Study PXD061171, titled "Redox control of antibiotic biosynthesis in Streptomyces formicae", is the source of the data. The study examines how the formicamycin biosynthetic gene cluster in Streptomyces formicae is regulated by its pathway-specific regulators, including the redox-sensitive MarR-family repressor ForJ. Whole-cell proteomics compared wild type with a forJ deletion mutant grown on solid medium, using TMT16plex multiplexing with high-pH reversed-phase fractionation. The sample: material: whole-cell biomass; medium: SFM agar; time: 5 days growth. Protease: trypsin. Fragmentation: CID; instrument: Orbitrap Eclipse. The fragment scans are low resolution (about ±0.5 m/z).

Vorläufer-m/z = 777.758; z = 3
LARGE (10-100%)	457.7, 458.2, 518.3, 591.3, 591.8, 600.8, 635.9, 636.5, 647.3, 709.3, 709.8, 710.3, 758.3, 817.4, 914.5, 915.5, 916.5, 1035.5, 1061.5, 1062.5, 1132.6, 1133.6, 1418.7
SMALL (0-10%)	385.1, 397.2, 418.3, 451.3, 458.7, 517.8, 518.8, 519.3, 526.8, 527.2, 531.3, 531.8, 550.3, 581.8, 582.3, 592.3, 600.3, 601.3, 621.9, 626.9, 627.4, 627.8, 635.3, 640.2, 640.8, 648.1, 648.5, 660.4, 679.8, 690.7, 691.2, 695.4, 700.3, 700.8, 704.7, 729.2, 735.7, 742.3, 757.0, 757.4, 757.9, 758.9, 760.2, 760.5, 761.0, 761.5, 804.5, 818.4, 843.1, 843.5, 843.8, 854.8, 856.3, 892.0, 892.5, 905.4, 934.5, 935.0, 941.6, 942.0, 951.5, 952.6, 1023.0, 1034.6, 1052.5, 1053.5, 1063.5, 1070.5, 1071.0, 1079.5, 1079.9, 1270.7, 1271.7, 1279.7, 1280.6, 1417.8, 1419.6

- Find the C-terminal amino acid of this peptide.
  Arginine [R].

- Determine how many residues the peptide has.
  18 amino acid residues.

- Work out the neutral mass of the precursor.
  The expression (m/z − 1.00728) × 3 evaluates to 2330.252 Da.

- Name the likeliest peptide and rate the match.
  {"[TMTpro]-LLESGFTFAFPGIEETLR": "very strong, 99%"}

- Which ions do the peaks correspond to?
  y_4	518.3
y_5	647.3
y_7	817.4
y_8	914.5
y_8 2+	457.7
y_9	1061.5
y_10	1132.6
y_11	1279.7
b_1	418.3
b_3	660.4
b_5	804.5
b_6	951.5
b_9	1270.7
b_9 2+	635.9
b_10	1417.8
b_10 2+	709.8
b_11 2+	758.3
y_6-H2O	742.3
b_6-NH3	934.5
b_7-H2O	1034.6
b_7-NH3	1035.5
b_2 or y_9 2+	531.3
y_5 13C	648.1
y_7 13C	818.4
y_8 13C	915.5

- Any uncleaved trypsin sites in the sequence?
  None.

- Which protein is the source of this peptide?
  Cell division inhibitor (KY5_2177, A0A291Q6S4), residues 282 to 299.

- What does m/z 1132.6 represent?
  m/z 1132.6 is due to y_10, that is, the last 10 residues (AFPGIEETLR), charge 1+.

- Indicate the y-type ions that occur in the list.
  y4, y5, y7, y8, y9, y10 and y11.